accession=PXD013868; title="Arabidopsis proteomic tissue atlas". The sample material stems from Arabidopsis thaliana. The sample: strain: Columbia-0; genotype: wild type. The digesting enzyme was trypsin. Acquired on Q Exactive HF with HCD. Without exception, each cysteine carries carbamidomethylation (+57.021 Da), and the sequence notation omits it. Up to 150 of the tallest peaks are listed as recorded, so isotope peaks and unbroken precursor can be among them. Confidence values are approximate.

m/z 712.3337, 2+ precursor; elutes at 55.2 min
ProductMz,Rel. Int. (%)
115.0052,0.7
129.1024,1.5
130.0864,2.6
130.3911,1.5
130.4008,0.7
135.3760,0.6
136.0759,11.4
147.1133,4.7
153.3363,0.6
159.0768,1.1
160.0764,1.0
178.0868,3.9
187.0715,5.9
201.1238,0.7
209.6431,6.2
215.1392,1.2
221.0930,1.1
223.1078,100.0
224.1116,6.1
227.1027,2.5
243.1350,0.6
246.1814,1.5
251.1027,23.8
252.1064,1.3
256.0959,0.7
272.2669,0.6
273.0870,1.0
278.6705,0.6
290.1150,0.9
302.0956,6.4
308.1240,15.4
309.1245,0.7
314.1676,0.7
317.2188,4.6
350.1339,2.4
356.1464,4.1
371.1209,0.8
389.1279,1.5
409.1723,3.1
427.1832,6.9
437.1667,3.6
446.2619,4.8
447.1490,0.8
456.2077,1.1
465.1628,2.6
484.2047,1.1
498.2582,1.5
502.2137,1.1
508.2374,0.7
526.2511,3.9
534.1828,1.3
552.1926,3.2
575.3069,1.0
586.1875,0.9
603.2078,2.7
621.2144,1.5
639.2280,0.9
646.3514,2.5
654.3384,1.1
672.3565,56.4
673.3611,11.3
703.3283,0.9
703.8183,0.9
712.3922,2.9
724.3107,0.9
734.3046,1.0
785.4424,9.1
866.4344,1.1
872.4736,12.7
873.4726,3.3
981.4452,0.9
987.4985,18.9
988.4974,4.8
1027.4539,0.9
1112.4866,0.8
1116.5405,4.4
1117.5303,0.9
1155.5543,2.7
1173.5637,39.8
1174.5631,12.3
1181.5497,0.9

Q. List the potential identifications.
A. SYGEDSLPEEAVK
Est. probability: 99%

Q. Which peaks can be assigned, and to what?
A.
  223.1078 a2
  672.3565 y6
  1173.5637 y11
  251.1027 b2
  987.4985 y9
  308.1240 b3
  872.4736 y8
  1174.5631 y11 isotope
  136.0759 imm. Y
  673.3611 y6 isotope
  785.4424 y7
  427.1832 int(PEEA)
  302.0956 int(GED)
  224.1116 a2 isotope
  187.0715 int(GE)
  446.2619 y4
  988.4974 y9 isotope
  147.1133 y1
  317.2188 y3
  1116.5405 y10
  356.1464 int(PEE)
  526.2511 int(PEEAV)
  437.1667 b4
  873.4726 y8 isotope
  552.1926 b5
  409.1723 a4
  1155.5543 y11-H2O
  130.0864 y1-NH3
  465.1628 int(YGED)
  227.1027 int(PE)
  350.1339 int(YGE)
  621.2144 b6-H2O
  389.1279 int(GEDS)
  246.1814 y2
  129.1024 y1-H2O
  252.1064 b2 isotope
  534.1828 b5-H2O
  221.0930 int(YG)
  159.0768 int(GE-CO)
  575.3069 y5
  734.3046 b7-H2O
  703.8183 parent-NH3 2+
  639.2280 b6
  290.1150 b3-H2O
  703.3283 parent-H2O 2+
  201.1238 int(SL)
  309.1245 b3 isotope

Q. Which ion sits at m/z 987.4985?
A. The m/z 987.4985 peak is y9, meaning the last 9 residues (DSLPEEAVK), charge 1+.